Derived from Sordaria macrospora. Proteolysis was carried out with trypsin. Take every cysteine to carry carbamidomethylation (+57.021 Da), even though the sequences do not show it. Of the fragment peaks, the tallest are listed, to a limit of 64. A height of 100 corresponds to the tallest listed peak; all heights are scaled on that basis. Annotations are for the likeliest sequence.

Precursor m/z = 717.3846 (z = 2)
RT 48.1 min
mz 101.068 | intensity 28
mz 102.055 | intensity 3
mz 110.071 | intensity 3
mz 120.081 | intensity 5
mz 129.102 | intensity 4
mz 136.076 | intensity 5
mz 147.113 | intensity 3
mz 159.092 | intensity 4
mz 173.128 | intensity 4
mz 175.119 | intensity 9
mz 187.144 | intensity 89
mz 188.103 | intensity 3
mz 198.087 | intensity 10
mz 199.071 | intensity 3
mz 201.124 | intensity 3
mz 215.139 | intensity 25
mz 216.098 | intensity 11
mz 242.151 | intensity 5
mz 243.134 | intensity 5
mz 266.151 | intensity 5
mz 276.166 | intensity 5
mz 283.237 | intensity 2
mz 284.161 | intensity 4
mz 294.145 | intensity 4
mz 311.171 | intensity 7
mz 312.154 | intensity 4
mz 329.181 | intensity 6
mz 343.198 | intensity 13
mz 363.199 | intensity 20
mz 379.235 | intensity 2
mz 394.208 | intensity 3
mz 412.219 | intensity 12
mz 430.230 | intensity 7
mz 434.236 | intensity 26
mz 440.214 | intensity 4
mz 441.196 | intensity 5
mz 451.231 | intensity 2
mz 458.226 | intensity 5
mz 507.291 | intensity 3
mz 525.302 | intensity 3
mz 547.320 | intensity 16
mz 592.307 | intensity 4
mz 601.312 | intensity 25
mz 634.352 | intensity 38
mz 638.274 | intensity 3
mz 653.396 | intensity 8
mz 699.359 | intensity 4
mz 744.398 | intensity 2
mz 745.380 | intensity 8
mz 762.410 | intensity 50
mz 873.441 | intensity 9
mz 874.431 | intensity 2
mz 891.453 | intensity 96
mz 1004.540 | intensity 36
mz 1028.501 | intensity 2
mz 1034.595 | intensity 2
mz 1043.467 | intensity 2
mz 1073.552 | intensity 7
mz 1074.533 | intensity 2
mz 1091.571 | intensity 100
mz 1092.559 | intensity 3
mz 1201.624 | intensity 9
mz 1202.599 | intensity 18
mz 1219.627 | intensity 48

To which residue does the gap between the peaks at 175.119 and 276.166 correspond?
They sit 101.047 apart, and that matches threonine (T) (residue mass 101.048).

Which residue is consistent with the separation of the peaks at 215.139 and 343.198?
A difference of 128.059 is observed; it matches glutamine (Q), residue mass 128.059.

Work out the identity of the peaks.
* 175.119 = y1+ +R
* 276.166 = y2+ +T
* 363.199 = y3+ +S
* 434.236 = y4+ +A
* 547.320 = y5+ +L
* 634.352 = y6+ +S
* 762.410 = y7+ +Q
* 891.453 = y8+ +E
* 1004.540 = y9+ +L
* 1091.571 = y10+ +S
* 1219.627 = y11+ +Q
* 215.139 = b2+ +TI
* 343.198 = b3+ +Q
* 430.230 = b4+ +S
* 744.398 = y7-H2O+
* 745.380 = y7-NH3+
* 873.441 = y8-H2O+
* 874.431 = y8-NH3+
* 1073.552 = y10-H2O+
* 1074.533 = y10-NH3+
* 1201.624 = y11-H2O+
* 1202.599 = y11-NH3+
* 601.312 = y11-H2O++
* 412.219 = b4-H2O+
* 525.302 = b5-H2O+
* 187.144 = a2+
* 173.128 = int(SL-CO)
* 188.103 = int(QS-CO)
* 198.087 = int(QS-H2O)
* 201.124 = int(SL)
* 216.098 = int(QS)
* 242.151 = int(IQ)
* 243.134 = int(LE)
* 311.171 = int(IQS-H2O)
* 329.181 = int(IQS)
* 458.226 = int(QSLE)
* 102.055 = immonium E

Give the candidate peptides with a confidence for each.
TIQSLEQSLASTR - 0.99

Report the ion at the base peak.
m/z 1091.571 is y10+: the last 10 residues (SLEQSLASTR), charge 1+.

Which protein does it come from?
Kinesin motor domain-containing protein (SMACR_04212, A0A8S8ZIR7), residues 576 to 588.